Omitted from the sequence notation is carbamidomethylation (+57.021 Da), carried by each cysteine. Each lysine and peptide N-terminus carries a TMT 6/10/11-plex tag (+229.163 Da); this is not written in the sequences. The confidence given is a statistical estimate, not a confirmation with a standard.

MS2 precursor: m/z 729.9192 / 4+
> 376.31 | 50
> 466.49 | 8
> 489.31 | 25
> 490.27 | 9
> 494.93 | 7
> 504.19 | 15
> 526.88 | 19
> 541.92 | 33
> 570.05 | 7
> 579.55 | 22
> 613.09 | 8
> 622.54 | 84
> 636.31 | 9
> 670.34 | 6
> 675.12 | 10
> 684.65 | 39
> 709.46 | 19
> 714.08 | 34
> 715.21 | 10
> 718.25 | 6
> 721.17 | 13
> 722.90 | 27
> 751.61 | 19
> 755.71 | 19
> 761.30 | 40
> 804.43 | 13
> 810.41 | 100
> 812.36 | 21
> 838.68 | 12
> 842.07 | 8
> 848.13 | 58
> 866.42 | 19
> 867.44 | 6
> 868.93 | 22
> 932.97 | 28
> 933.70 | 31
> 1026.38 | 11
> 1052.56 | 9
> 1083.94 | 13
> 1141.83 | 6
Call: LKYPIEHGIILEWDDM[Oxidation]LK
Confidence: almost certain, 99%
Modified residues: oxidation on M16; Chemical formula: C128[13C]12H221N26[15N]3O35S; Calculated monoisotopic mass: 2915.6439 Da; Precursor error: +1.3 ppm; Share of listed intensity explained: 79%; Bonds covered: 10 of 17; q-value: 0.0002; Source protein: Actin 2 (PAPYR_5869, A0ABQ8UGT6); Protein positions: 154-171; Measured neutral mass: 2915.648 Da; Order taken from the database: L1-H7, G8-I9
Annotation: 376.31: y1, 489.31: y2, 490.27: y2+i, 504.19: b9³⁺, 526.88: y6²⁺, 541.92: b10³⁺, 579.55: b11³⁺, 622.54: b12³⁺, 636.31: y3, 670.34: b7²⁺, 684.65: b13³⁺, 722.90: b14³⁺, 751.61: y4, 755.71: b9²⁺, 761.30: y10²⁺ or b15³⁺, 810.41: b16³⁺, 812.36: b10²⁺, 848.13: b17³⁺, 866.42: y5, 867.44: y5+i, 868.93: b11²⁺, 932.97: b12²⁺, 1026.38: b13²⁺, 1052.56: y6, 1083.94: b14²⁺

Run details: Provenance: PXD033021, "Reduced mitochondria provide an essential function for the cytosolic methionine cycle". The analysed material came from Paratrimastix pyriformis. The sample: material: cells; tmt channels: differential centrifugation subcellular fractions (LOPIT). Digestion of the proteins employed trypsin. Instrument: Orbitrap Fusion; fragmentation: CID. MS2 resolution: low (0.5 m/z tolerance).